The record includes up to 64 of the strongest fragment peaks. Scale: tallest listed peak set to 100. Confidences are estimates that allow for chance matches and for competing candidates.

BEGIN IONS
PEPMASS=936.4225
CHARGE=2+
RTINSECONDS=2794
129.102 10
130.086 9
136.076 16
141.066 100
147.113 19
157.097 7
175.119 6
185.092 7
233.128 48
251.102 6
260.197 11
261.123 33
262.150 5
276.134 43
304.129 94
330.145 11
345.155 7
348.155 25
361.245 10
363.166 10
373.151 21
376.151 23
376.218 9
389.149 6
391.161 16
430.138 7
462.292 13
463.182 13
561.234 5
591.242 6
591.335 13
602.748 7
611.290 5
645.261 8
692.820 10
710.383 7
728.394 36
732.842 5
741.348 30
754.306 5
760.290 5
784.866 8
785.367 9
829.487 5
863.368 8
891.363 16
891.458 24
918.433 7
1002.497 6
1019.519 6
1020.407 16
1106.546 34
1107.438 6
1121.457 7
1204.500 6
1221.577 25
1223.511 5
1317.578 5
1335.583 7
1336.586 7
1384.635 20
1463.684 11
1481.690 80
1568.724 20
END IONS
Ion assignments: 147.113 is y_1 +K | 260.197 is y_2 +L | 361.245 is y_3 +T | 462.292 is y_4 +T | 591.335 is y_5 +E | 728.394 is y_6 +H | 891.458 is y_7 +Y | 1019.519 is y_8 +Q | 1106.546 is y_9 +S | 1221.577 is y_10 +D | 611.290 is y_10²⁺ | 1384.635 is y_11 +Y | 692.820 is y_11²⁺ | 1481.690 is y_12 +P | 741.348 is y_12²⁺ | 1568.724 is y_13 +S | 784.866 is y_13²⁺ | 141.066 is b_1 +(carb)-P | 304.129 is b_2 +Y | 391.161 is b_3 +S | 863.368 is b_14²⁺ | 129.102 is y_1-H2O | 130.086 is y_1-NH3 | 710.383 is y_6-H2O | 1002.497 is y_8-NH3 | 1463.684 is y_12-H2O | 732.842 is y_12-NH3²⁺ | 373.151 is b_3-H2O | 276.134 is a_2 | 363.166 is a_3 | 157.097 is internal SP-CO | 185.092 is internal SP | 233.128 is internal PY-CO | 251.102 is internal YS | 261.123 is internal PY | 330.145 is internal YSP-H2O | 348.155 is internal YSP | 376.151 is internal PYD | 463.182 is internal SPYD | 591.242 is internal PYDSQ | 754.306 is internal PYDSQY | 136.076 is imm Y | 785.367 is y_13²⁺ isotope
Suggested sequence: (carb)-PYSPYDSQYHETTLK, very strong
Modifications: carbamylation on the N-terminus; Bonds covered: 14 of 14; Organism: Homo sapiens; Precursor neutral mass: 1870.830 Da; Stretches of unproven order: none

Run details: The sample was taken from Homo sapiens. Recorded for this sample: clinical group: histologically normal; time: adult; material: CD4+ T cells; extract: basic reversed-phase peptide fractionation; method: basic reversed-phase fractionation, LTQ Orbitrap Elite; fraction: 18. Digestion was done with trypsin. Fragmentation method: HCD.